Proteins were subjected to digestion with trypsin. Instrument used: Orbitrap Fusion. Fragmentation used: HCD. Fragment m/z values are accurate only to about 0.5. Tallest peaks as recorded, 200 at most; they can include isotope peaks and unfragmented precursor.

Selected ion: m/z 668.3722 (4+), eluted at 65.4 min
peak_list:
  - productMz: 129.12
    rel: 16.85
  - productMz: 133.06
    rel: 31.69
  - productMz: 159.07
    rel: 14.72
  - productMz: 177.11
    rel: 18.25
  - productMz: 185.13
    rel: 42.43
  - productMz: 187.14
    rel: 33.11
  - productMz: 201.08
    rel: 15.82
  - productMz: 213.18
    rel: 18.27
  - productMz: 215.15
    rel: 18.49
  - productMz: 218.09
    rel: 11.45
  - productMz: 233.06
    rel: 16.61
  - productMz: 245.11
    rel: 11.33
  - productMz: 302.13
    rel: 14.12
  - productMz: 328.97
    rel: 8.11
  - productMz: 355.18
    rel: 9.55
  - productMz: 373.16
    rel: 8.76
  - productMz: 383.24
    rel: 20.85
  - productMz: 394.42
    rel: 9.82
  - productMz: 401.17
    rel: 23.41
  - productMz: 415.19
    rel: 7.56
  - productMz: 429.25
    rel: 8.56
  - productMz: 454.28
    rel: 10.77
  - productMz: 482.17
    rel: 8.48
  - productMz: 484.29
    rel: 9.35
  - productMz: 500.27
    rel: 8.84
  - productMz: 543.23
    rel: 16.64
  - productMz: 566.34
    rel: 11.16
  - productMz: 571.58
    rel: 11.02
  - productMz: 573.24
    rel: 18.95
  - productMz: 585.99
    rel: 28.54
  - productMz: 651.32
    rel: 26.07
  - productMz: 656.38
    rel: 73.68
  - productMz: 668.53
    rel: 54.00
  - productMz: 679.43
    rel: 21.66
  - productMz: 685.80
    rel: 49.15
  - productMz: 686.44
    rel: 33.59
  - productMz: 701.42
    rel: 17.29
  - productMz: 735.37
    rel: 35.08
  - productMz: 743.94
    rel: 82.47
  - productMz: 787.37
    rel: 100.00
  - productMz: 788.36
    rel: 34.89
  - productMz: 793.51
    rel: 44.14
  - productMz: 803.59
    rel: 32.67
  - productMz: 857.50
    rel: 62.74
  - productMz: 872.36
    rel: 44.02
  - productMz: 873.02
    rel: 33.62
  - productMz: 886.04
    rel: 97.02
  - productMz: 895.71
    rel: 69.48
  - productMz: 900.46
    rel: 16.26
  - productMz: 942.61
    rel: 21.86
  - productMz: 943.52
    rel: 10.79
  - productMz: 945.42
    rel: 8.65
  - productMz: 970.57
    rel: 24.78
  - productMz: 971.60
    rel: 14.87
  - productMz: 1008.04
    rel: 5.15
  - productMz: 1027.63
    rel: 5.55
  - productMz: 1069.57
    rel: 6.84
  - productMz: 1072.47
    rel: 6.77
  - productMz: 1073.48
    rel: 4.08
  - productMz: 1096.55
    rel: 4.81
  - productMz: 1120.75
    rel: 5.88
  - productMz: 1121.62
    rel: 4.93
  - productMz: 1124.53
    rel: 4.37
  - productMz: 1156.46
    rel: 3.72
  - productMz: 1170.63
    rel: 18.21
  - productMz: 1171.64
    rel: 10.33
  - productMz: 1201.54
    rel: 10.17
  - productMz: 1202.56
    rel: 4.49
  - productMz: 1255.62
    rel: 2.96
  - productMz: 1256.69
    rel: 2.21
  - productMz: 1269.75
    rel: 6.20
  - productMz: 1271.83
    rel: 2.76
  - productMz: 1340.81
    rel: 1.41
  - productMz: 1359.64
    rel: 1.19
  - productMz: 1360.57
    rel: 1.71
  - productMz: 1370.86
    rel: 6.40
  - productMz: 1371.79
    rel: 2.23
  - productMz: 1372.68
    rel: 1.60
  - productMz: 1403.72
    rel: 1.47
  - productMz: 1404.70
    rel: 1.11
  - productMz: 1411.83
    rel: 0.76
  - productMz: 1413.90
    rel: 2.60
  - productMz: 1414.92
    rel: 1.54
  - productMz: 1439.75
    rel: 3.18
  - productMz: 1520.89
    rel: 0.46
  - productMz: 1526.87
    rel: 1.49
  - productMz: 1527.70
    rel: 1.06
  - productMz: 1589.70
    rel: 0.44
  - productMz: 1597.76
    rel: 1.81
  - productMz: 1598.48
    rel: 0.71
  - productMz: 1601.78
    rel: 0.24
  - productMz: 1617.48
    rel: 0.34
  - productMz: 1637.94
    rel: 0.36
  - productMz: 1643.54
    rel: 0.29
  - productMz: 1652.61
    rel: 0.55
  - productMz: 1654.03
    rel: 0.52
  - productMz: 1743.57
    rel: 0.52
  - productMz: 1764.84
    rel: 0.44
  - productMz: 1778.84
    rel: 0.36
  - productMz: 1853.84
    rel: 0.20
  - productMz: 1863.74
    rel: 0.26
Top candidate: RVGETLMIGDEVTVTVLGVKGNQVR
Confidence: 99%
Formula: C114H200N34O37S; Precursor error: +2.3 ppm; Cleavages seen: 15 of 24; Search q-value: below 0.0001; Neutral mass: 2669.460 Da; Order not fixed by the main ion series: R1-E4, G9-D10, G18-V19, G21-R25
Annotation: y5 at 573.24, y6 at 701.42, y8 at 857.50, y8 2+ at 429.25, y9 at 970.57, y10 at 1069.57, y11 at 1170.63, y11 2+ at 585.99, y12 at 1269.75, y13 at 1370.86, y13 2+ at 685.80, y14 2+ at 735.37, y17 2+ at 886.04, y18 2+ at 942.61, y19 2+ at 1008.04, y21 3+ at 743.94, b5 at 543.23, b6 at 656.38, b6 2+ at 328.97, b7 at 787.37, b7 2+ at 394.42, b8 at 900.46, b10 at 1072.47, b11 at 1201.54, b12 2+ at 651.32, b15 at 1601.78, b7 M+1 at 788.36, y9 M+1 at 971.60, b10 M+1 at 1073.48, y11 M+1 at 1171.64, b11 M+1 at 1202.56, y13 M+1 at 1371.79